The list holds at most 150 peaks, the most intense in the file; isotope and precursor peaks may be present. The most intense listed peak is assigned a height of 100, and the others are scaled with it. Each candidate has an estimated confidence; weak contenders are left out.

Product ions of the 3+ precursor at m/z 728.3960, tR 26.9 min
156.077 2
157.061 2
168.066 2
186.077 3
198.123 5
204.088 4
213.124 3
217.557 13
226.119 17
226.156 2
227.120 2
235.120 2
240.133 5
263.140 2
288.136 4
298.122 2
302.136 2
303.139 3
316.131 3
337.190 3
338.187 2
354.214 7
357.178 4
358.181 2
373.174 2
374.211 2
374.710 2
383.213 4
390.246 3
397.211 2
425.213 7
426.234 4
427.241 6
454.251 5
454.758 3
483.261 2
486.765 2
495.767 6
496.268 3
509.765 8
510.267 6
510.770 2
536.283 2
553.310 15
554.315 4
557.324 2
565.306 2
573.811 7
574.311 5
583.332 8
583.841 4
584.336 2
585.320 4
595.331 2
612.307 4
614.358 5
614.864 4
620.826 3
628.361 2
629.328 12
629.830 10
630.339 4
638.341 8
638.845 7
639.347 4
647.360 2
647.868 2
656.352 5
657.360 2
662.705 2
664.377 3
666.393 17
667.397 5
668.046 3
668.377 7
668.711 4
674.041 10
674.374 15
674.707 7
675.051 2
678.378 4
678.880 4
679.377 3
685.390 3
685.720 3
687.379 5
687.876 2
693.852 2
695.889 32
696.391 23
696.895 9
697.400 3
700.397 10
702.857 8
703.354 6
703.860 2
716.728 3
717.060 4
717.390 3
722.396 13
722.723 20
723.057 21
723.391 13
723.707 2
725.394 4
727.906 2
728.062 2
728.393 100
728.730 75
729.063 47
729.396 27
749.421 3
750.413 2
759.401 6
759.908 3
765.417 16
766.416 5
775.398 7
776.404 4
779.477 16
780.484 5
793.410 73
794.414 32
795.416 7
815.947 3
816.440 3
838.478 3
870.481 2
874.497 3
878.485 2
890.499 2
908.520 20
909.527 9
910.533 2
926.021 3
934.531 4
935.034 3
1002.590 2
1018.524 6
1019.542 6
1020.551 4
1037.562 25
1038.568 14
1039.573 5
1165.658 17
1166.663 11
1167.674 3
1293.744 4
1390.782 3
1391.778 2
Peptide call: EWIRAHPQKEELIKSRY
Estimated confidence: high
PTMs: none
Molecular formula: C99H155N29O27
Monoisotopic mass: 2182.1647 Da
Share of listed intensity explained: 79%
Bonds covered: 13 of 16
From protein: Uncharacterized protein (HERILL_LOCUS5471, A0A7R8UKB6)
Location: 106-122
Species: Hermetia illucens
Precursor neutral mass: 2182.166 Da
Peak annotations: 338.187 is y_2 +RY; 425.213 is y_3 +S; 553.310 is y_4 +K; 666.393 is y_5 +I; 779.477 is y_6 +L; 390.246 is y_6²⁺; 908.520 is y_7 +E; 1037.562 is y_8 +E; 1165.658 is y_9 +K; 583.332 is y_9²⁺; 647.360 is y_10²⁺ +Q; 1390.782 is y_11 +P; 695.889 is y_11²⁺; 934.531 is y_15²⁺; 316.131 is b_2 +EW; 585.320 is b_4 +IR; 656.352 is b_5 +A; 793.410 is b_6 +H; 397.211 is b_6²⁺; 1018.524 is b_8 +PQ; 509.765 is b_8²⁺; 573.811 is b_9²⁺ +K; 638.341 is b_10²⁺ +E; 702.857 is b_11²⁺ +E; 759.401 is b_12²⁺ +L; 815.947 is b_13²⁺ +I; 536.283 is y_4-NH3; 890.499 is y_7-H2O; 1019.542 is y_8-H2O; 687.379 is y_11-NH3²⁺; 926.021 is y_15-NH3²⁺; 298.122 is b_2-H2O; 775.398 is b_6-H2O; 565.306 is b_9-NH3²⁺; 629.328 is b_10-H2O²⁺; 693.852 is b_11-H2O²⁺; 288.136 is a_2; 557.324 is a_4; 628.361 is a_5; 765.417 is a_6; 722.396 is precursor-H2O³⁺; 722.723 is precursor-NH3³⁺; 728.393 is precursor³⁺; 198.123 is int(PQ-CO); 226.119 is int(PQ); 235.120 is int(HP); 354.214 is int(PQK); 227.120 is int(PQ) M+1; 510.267 is b_8²⁺ M+1; 510.770 is b_8²⁺ M+2; 554.315 is y_4 M+1; 574.311 is b_9²⁺ M+1; 629.830 is b_10-H2O²⁺ M+1; 638.845 is b_10²⁺ M+1; 639.347 is b_10²⁺ M+2; 647.868 is y_10²⁺ M+1; 657.360 is b_5 M+1; 667.397 is y_5 M+1; 687.876 is y_11-NH3²⁺ M+1; 696.391 is y_11²⁺ M+1; 696.895 is y_11²⁺ M+2; 697.400 is y_11²⁺ M+3; 703.354 is b_11²⁺ M+1; 703.860 is b_11²⁺ M+2; 723.057 is precursor-NH3³⁺ M+1; 723.391 is precursor-NH3³⁺ M+2; 728.730 is precursor³⁺ M+1; 729.063 is precursor³⁺ M+2; 729.396 is precursor³⁺ M+3; 759.908 is b_12²⁺ M+1; 766.416 is a_6 M+1; 776.404 is b_6-H2O M+1; 780.484 is y_6 M+1; 794.414 is b_6 M+1; 795.416 is b_6 M+2; 909.527 is y_7 M+1; 910.533 is y_7 M+2; 935.034 is y_15²⁺ M+1; 1020.551 is y_8-H2O M+1; 1038.568 is y_8 M+1; 1039.573 is y_8 M+2; 1166.663 is y_9 M+1; 1167.674 is y_9 M+2; 1391.778 is y_11 M+1

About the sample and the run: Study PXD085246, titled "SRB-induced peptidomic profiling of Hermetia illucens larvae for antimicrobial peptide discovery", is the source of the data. Species of origin: Hermetia illucens. Conditions of this sample: material: whole larvae; time: fifth-instar larvae, 24 h after challenge; treatment: untreated control; extract: 8 M urea lysate, ultrafiltration filtrate (peptides). Sample preparation did not include digestion with a protease. Measured on Q Exactive HF-X (HCD).